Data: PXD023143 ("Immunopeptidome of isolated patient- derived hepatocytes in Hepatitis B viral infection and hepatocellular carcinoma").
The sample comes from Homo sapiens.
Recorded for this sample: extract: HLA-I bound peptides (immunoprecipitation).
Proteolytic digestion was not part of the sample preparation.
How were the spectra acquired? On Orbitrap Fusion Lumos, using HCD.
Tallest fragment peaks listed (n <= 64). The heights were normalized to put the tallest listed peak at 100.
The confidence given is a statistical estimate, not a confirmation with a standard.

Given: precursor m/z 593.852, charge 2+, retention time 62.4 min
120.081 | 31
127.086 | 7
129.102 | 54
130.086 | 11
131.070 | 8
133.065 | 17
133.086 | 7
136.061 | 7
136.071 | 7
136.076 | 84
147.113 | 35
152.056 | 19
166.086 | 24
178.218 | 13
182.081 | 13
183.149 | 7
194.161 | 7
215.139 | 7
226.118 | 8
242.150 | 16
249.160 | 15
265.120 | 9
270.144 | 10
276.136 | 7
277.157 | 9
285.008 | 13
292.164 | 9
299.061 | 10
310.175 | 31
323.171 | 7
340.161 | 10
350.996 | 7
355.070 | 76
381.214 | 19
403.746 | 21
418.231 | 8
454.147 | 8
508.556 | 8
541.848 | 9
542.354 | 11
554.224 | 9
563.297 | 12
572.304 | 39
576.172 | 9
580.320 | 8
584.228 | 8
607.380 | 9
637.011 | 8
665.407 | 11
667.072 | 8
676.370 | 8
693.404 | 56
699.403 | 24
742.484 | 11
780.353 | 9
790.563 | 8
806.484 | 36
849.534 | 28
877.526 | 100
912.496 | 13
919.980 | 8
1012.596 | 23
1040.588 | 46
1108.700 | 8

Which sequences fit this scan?
[-17.0265]-QLRAQILAYK
Estimated confidence: 98%

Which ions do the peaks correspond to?
y(1)-H2O 129.102; y(1)-NH3 130.086; immonium Y 136.076; y(1) 147.113; int QI 242.150; y(2)-H2O 292.164; y(2) 310.175; y(3) 381.214; b(7)²⁺ 403.746; b(5)-NH3 563.297; b(5) 580.320; y(5) 607.380; a(6) 665.407; b(6)-NH3 676.370; b(6) 693.404; b(7) 806.484; a(8) 849.534; b(8) 877.526; a(9) 1012.596; b(9) 1040.588

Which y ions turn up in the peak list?
y1, y2, y3 and y5.

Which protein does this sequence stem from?
SWI/SNF-related matrix-associated actin-dependent regulator of chromatin subfamily A member 2 (SMARCA2, P51531), residues 181 to 190.

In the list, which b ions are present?
b5, b6, b7, b8 and b9.